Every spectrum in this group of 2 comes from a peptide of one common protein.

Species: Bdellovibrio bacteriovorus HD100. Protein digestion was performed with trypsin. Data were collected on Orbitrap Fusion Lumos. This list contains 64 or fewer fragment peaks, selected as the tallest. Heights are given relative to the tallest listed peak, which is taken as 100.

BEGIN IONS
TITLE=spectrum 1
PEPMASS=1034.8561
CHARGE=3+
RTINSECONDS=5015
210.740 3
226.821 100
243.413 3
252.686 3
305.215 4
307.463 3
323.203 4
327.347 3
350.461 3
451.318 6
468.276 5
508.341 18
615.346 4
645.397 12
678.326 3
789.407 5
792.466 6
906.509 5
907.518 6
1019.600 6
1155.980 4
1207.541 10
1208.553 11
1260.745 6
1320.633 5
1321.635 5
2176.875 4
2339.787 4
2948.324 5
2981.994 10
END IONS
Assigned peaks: 451.318 -> y1 +K[TMTpro], 508.341 -> y2 +G, 645.397 -> y3 +H, 323.203 -> y3^2, 792.466 -> y4 +F, 906.509 -> y5 +N, 1019.600 -> y6 +L, 468.276 -> b1 +[TMTpro]-Y, 615.346 -> b2 +F, 789.407 -> b4 +SS, 1207.541 -> b8, 1320.633 -> b9 +I, 305.215 -> whole tag, 907.518 -> y5 M+1, 1208.553 -> b8 M+1, 1321.635 -> b9 M+1
What it could be: {"[TMTpro]-YFSSTDSDITLGDDYVLNFHGK[TMTpro]": "confident"}

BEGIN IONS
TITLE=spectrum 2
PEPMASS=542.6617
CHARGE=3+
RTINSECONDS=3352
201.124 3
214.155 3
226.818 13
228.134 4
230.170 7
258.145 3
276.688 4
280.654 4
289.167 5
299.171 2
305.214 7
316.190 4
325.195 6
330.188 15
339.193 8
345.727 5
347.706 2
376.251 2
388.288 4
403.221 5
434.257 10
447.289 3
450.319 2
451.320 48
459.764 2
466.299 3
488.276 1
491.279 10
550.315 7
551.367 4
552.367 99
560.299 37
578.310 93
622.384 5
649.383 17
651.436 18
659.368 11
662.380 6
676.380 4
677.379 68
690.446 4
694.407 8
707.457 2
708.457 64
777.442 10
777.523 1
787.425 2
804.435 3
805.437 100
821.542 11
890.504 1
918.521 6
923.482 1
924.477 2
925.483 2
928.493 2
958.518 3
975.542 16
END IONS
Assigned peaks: 451.320 -> y1 +K[TMTpro], 552.367 -> y2 +T, 276.688 -> y2^2, 651.436 -> y3 +V, 708.457 -> y4 +G, 821.542 -> y5 +I, 434.257 -> b1 +[TMTpro]-E, 491.279 -> b2 +G, 578.310 -> b3 +S, 677.379 -> b4 +V, 805.437 -> b5 +Q, 918.521 -> b6 +I, 975.542 -> b7 +G, 690.446 -> y4-H2O, 345.727 -> y4-H2O^2, 466.299 -> y6-H2O^2, 560.299 -> b3-H2O, 659.368 -> b4-H2O, 787.425 -> b5-H2O, 958.518 -> b7-NH3, 550.315 -> a3, 649.383 -> a4, 777.442 -> a5, 201.124 -> internal-VT, 228.134 -> internal-VQ, 258.145 -> internal-GVT, 299.171 -> internal-QIG, 305.214 -> whole tag
What it could be: {"[TMTpro]-EGSVQIGVTK[TMTpro]": "confident"}

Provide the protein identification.
Uncharacterized protein (Bd0498, Q6MQH0).

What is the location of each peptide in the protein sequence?
EGSVQIGVTK (183-192), YFSSTDSDITLGDDYVLNFHGK (549-570).

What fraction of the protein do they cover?
Covered: 32 of 614 residues = 5%.